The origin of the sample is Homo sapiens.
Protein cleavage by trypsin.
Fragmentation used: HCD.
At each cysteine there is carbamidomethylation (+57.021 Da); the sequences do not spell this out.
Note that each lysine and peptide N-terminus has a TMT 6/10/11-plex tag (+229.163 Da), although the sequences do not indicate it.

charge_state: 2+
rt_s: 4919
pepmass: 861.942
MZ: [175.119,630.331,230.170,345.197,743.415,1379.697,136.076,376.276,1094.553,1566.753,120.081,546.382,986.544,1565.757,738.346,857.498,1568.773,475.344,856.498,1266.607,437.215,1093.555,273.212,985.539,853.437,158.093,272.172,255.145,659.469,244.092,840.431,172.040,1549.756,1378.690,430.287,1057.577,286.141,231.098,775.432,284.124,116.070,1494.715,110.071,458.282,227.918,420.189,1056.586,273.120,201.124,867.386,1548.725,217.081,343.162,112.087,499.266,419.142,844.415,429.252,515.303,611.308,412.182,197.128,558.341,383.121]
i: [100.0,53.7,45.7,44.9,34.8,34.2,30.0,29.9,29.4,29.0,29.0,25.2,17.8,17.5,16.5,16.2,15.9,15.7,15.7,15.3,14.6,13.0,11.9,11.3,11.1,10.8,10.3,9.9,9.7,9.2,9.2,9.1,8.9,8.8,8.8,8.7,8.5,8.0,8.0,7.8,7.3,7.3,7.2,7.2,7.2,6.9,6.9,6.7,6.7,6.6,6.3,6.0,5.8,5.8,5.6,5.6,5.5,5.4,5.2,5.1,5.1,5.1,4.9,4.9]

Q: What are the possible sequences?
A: DLGDLIEATEFDR (0.99)

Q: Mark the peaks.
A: 175.119 is y1+; 630.331 is b4+; 230.170 is tag ion; 345.197 is b1+; 743.415 is b5+; 120.081 is immonium F; 738.346 is y6+; 857.498 is b6+ M+1; 856.498 is b6+; 437.215 is y3+; 1093.555 is y9+; 985.539 is b7+; 853.437 is parent-NH3++; 158.093 is y1-NH3+; 1378.690 is y12+; 430.287 is a2+; 286.141 is int LGD; 231.098 is int TE; 458.282 is b2+; 420.189 is y3-NH3+; 1056.586 is b8+; 273.120 is y2-NH3+; 867.386 is y7+; 112.087 is immonium R-NH3; 515.303 is b3+

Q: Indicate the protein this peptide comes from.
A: TELO2-interacting protein 2 (TTI2, Q6NXR4), residues 54 to 66.

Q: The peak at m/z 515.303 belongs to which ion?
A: m/z 515.303: b3+, the first 3 residues (DLG), charge 1+.

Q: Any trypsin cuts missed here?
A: It has none.

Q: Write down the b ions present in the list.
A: b1, b2, b3, b4, b5, b6, b7 and b8.